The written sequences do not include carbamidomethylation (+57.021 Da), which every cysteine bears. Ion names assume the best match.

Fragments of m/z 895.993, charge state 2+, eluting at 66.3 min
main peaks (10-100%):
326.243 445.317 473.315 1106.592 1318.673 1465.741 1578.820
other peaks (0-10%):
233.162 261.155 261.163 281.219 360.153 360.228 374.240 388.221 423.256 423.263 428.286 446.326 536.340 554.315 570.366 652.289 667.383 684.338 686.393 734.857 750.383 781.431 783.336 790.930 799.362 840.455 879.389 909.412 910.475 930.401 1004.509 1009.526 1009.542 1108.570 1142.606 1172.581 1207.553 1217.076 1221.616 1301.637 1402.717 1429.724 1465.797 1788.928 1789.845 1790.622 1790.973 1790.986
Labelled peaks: 423.263 is y3; 536.340 is y4; 667.383 is y5; 781.431 is y6; 910.475 is y7; 1009.542 is y8; 1106.592 is y9; 1221.616 is y10; 1318.673 is y11; 1465.741 is y12; 1578.820 is y13; 326.243 is b3; 473.315 is b4; 570.366 is b5; 1301.637 is y11-NH3; 445.317 is a4; 1790.973 is precursor; 261.163 is int. LF; 360.153 is int. FPN[Deamidated]; 360.228 is int. VLF; 652.289 is int. PN[Deamidated]PVEN; 684.338 is int. PVENML
Candidates, best first: {"IVLFPN[Deamidated]PVENMLYIK": "very high, 99%"}
Formula: C86H135N17O22S
Matched intensity: 84%
Bonds covered: 11 of 14
Measured neutral mass: 1789.971 Da
Stretches of unproven order: I1-V2, Y13-K15

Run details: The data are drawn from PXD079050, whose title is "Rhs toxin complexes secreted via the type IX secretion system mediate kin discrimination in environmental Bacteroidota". The sample derives from Chryseobacterium nematophagum. The peptides come from proteins digested with trypsin. Acquisition instrument: timsTOF HT.